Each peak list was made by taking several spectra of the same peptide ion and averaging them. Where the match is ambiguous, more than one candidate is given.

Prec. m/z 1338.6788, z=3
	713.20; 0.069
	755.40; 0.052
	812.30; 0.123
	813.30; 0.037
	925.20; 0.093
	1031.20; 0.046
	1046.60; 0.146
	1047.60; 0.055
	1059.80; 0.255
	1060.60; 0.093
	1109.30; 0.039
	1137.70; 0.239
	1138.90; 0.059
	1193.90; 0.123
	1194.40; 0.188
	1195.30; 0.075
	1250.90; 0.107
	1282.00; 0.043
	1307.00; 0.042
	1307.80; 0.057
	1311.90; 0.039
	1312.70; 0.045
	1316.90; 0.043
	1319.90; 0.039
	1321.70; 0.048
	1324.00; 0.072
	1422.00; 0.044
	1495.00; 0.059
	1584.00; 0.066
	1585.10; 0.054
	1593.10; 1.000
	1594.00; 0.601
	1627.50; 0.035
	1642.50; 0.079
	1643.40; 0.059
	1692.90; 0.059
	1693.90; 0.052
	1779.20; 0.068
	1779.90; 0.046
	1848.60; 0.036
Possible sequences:
- Q(pyro)AFQGDTVPVFDLLILGVGPDGHTC(cam)SLFPGHPLLQER: 0.90
Modified residues: cyclisation to pyroglutamate on Q1 and carbamidomethylation on C25 | Bonds covered: 14 of 36 | Species: Rattus norvegicus
Ion assignments: 713.20 (b7-H2O); 755.40 (y6); 812.30 (b8-H2O); 925.20 (y16(2+)); 1031.20 (y18(2+)); 1046.60 (y9); 1047.60 (y9+i); 1059.80 (y19(2+)); 1109.30 (y20(2+)); 1137.70 (y21(2+)); 1194.40 (y22(2+)); 1250.90 (y23(2+)); 1495.00 (y27(2+)); 1584.00 (y29-H2O(2+)); 1593.10 (y29(2+)); 1642.50 (y30(2+)); 1692.90 (y31(2+)); 1779.20 (y33(2+)); 1779.90 (b17-H2O)

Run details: Taxon: Rattus norvegicus. Which fragmentation method? CID. MS2 resolution: low (0.5 m/z tolerance).